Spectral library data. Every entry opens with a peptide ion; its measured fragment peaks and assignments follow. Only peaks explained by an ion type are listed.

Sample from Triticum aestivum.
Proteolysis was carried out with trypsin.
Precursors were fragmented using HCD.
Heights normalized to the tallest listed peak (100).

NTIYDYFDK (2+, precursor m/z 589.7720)
120.081	100	imm(F)
129.103	43	y1-H2O
130.087	27	y1-NH3
136.076	98	imm(Y)
147.113	48	y1
188.104	45	a2
198.087	37	b2-H2O
216.099	38	b2
262.140	36	y2
279.099	21	int(YD)
311.176	17	b3-H2O
392.184	17	y3-NH3
409.210	32	y3
572.273	37	y4
687.297	30	y5
850.363	69	y6
963.448	25	y7
Probability: 99%

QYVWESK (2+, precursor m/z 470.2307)
129.103	61	y1-H2O
130.086	26	y1-NH3
136.076	66	imm(Y)
147.113	42	y1
159.092	46	imm(W)
216.135	17	y2-H2O
234.145	100	y2
258.160	7	int(VW-CO)
264.135	22	a2
274.120	37	b2-H2O
286.156	18	int(VW)
292.130	6	b2
316.130	10	int(WE)
345.177	40	y3-H2O
363.188	26	y3
373.188	28	b3-H2O
461.226	20	parent-H2O 2+
549.268	63	y4
559.265	8	b4-H2O
560.255	8	b4-NH3
648.336	30	y5
688.313	15	b5-H2O
811.400	5	y6
Probability: 99%